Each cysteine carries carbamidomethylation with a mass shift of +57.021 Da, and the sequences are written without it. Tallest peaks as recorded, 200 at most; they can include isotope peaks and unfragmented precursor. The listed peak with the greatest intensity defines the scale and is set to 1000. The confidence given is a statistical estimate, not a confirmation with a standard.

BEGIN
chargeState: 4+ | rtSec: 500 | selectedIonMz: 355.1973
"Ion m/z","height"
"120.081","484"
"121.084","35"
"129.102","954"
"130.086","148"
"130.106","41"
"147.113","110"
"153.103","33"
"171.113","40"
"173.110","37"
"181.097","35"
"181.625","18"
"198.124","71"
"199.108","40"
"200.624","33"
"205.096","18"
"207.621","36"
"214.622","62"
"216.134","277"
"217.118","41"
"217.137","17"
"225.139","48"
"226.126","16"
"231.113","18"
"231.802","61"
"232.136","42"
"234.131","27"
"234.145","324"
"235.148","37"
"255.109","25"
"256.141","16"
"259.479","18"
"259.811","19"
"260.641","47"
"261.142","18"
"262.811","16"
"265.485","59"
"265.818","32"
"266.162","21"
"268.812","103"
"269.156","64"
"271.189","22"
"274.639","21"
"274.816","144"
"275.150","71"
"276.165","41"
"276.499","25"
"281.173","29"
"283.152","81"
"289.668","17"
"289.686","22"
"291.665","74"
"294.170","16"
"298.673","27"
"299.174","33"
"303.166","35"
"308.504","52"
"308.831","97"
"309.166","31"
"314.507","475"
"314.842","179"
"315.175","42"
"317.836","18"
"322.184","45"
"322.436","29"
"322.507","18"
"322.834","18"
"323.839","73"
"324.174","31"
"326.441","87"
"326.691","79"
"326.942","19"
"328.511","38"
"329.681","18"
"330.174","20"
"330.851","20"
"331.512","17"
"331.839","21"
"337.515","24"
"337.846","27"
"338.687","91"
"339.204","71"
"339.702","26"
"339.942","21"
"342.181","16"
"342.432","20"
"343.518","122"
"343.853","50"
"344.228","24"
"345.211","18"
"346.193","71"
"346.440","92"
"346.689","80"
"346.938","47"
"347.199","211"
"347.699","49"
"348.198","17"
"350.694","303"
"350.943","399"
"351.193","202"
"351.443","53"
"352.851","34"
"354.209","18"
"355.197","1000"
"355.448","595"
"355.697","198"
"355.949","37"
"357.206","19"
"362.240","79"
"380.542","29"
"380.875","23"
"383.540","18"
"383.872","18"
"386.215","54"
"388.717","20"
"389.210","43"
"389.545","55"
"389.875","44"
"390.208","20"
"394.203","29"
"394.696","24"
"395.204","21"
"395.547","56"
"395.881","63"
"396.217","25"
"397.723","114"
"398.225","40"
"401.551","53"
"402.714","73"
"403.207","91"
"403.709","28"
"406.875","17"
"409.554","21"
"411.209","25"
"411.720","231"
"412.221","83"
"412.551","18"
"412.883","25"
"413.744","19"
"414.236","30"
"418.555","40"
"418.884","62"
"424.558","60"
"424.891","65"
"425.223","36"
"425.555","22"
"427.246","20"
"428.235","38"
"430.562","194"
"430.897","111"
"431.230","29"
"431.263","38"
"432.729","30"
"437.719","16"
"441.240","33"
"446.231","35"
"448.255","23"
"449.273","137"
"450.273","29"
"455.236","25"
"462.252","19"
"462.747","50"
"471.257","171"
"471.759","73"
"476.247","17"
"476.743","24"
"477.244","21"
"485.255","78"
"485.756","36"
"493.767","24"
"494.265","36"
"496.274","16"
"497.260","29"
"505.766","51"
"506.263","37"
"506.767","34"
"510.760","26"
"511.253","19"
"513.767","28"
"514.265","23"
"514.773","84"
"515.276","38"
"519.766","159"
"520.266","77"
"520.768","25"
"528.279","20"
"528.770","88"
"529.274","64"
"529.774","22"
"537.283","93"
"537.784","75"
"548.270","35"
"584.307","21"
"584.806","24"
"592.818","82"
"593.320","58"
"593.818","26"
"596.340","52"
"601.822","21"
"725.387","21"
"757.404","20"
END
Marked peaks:
147.113	y1 +K
234.145	y2 +S
362.240	y3 +K
181.625	y3^2
449.273	y4 +S
225.139	y4^2
596.340	y5 +F
298.673	y5^2
725.387	y6 +E
427.246	y7^2 +K
330.851	y8^3 +H
326.441	y10^4 +RR
428.235	b3 +DRR
214.622	b3^2
283.152	b4^2 +H
347.199	b5^2 +K
231.802	b5^3
411.720	b6^2 +E
274.816	b6^3
485.255	b7^2 +F
323.839	b7^3
528.770	b8^2 +S
352.851	b8^3
592.818	b9^2 +K
395.547	b9^3
424.558	b10^3 +S
129.102	y1-H2O
130.086	y1-NH3
216.134	y2-H2O
217.118	y2-NH3
344.228	y3-H2O
345.211	y3-NH3
173.110	y3-NH3^2
431.263	y4-H2O
289.668	y5-H2O^2
255.109	b2-NH3
411.209	b3-NH3
548.270	b4-NH3
274.639	b4-NH3^2
338.687	b5-NH3^2
402.714	b6-H2O^2
403.207	b6-NH3^2
476.247	b7-H2O^2
476.743	b7-NH3^2
519.766	b8-H2O^2
584.307	b9-NH3^2
350.694	parent-H2O^4
350.943	parent-NH3^4
355.197	parent^4
266.162	int HK
303.166	int SKS
395.204	int HKE
120.081	imm(F)
121.084	imm(F) M+1
130.106	y1-H2O M+1
217.137	y2-H2O M+1
232.136	b5^3 M+1
235.148	y2 M+1
275.150	b6^3 M+1
324.174	b7^3 M+1
326.691	y10^4 M+1
326.942	y10^4 M+2
347.699	b5^2 M+1
348.198	b5^2 M+2
351.193	parent-NH3^4 M+1
351.443	parent-NH3^4 M+2
355.448	parent^4 M+1
355.697	parent^4 M+2
355.949	parent^4 M+3
395.881	b9^3 M+1
396.217	b9^3 M+2
403.709	b6-NH3^2 M+1
412.221	b6^2 M+1
424.891	b10^3 M+1
425.223	b10^3 M+2
425.555	b10^3 M+3
450.273	y4 M+1
477.244	b7-NH3^2 M+1
485.756	b7^2 M+1
520.266	b8-H2O^2 M+1
520.768	b8-H2O^2 M+2
529.274	b8^2 M+1
529.774	b8^2 M+2
584.806	b9-NH3^2 M+1
593.320	b9^2 M+1
593.818	b9^2 M+2
Proposed sequence: DRRHKEFSKSK (confidence 0.99)
Modifications: none
Chemical formula: C60H100N22O18
Calculated mass: 1416.7586 Da
Intensity explained: 63%
Backbone bonds with an ion: 9 of 10
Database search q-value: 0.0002
Protein: Rho GTPase-activating protein 190 isoform X1 (LOC113498072, A0A7E5VZJ4)
Species: Trichoplusia ni
Measured neutral mass: 1416.760 Da
Order not fixed by the main ion series: none

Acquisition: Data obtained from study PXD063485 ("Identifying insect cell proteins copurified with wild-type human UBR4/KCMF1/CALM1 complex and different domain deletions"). Sample species: Trichoplusia ni. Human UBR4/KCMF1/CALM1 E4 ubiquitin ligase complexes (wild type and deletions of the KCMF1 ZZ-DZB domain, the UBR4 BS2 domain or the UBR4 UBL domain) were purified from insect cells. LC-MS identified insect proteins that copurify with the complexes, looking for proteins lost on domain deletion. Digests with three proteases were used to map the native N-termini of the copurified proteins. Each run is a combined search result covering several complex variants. Conditions of this sample: strain: High Five cells; material: purified recombinant human UBR4/KCMF1/CALM1 complex with copurified insect proteins; extract: HisTrap affinity and size-exclusion purification. Proteolysis: Asp-N. The mass spectrometer used was Orbitrap Exploris 480, with HCD as the fragmentation method.